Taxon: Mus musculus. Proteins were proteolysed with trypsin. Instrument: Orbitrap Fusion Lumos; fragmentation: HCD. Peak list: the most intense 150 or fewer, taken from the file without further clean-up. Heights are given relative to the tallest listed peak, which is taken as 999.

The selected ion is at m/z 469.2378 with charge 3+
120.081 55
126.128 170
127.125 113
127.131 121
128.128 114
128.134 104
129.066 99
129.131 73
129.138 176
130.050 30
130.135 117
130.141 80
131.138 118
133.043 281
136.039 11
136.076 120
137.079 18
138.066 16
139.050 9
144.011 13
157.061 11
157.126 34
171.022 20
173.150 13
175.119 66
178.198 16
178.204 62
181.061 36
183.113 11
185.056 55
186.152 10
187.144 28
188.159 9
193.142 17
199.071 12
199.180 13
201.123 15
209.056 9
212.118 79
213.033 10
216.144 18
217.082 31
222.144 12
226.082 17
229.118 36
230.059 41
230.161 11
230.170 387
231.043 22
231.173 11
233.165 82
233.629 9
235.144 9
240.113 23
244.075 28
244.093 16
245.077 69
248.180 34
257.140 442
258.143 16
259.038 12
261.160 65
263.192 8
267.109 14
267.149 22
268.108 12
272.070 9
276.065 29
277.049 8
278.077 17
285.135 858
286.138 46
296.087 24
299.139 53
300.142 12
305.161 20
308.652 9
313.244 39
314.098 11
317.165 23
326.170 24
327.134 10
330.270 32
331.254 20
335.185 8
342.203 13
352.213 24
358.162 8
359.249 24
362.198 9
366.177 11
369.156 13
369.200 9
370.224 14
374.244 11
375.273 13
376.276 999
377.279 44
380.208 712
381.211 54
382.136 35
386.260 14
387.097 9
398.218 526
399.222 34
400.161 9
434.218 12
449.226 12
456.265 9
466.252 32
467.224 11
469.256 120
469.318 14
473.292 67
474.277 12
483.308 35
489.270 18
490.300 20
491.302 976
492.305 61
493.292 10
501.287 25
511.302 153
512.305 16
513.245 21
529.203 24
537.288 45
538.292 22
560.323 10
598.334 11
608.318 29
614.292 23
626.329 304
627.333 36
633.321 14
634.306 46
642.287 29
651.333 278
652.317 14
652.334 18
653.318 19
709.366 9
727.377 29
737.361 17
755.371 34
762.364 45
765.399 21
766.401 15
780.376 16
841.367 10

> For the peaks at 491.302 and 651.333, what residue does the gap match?
Measured gap 160.031 versus residue mass 160.031: a match to cysteine (C) with carbamidomethylation.

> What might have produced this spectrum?
HFILDEC[+57.0215]DK[+229.1629] (0.99)

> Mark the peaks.
120.081 [F immonium], 126.128 [tag reporter], 127.125 [tag reporter], 127.131 [tag reporter], 128.128 [tag reporter], 128.134 [tag reporter], 129.131 [tag reporter], 129.138 [tag reporter], 130.135 [tag reporter], 130.141 [tag reporter], 131.138 [tag reporter], 133.043 [C(cam) immonium], 201.123 [internal-LD-CO], 217.082 [internal-DE-CO], 229.118 [internal-LD], 230.170 [intact tag], 231.173 [intact tag 13C], 233.165 [internal-FI-CO], 245.077 [internal-DE], 257.140 [a2], 258.143 [a2 13C], 261.160 [internal-FI], 276.065 [internal-C[+57.0215]D], 285.135 [b2], 286.138 [b2 13C], 317.165 [y3-H2O^2], 326.170 [y3^2], 342.203 [internal-ILD], 358.162 [internal-LDE], 359.249 [y1-NH3], 370.224 [a3], 374.244 [internal-FIL], 376.276 [y1], 377.279 [y1 13C], 380.208 [b3-H2O], 381.211 [b3-H2O 13C], 398.218 [b3], 399.222 [b3 13C], 473.292 [y2-H2O], 474.277 [y2-NH3], 483.308 [a4], 489.270 [internal-FILD], 491.302 [y2], 492.305 [y2 13C], 493.292 [b4-H2O], 511.302 [b4], 512.305 [b4 13C], 598.334 [a5], 608.318 [b5-H2O], 626.329 [b5], 627.333 [b5 13C], 633.321 [y3-H2O], 634.306 [y3-NH3], 651.333 [y3], 652.334 [y3 13C], 727.377 [a6], 737.361 [b6-H2O], 755.371 [b6], 762.364 [y4-H2O], 780.376 [y4]

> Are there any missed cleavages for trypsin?
Missed cleavages: none.

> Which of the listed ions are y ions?
y1, y2, y3 and y4.

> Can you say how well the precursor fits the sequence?
Calculated m/z 469.2376 implies an error of +0.4 ppm.

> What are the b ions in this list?
b2, b3, b4, b5 and b6.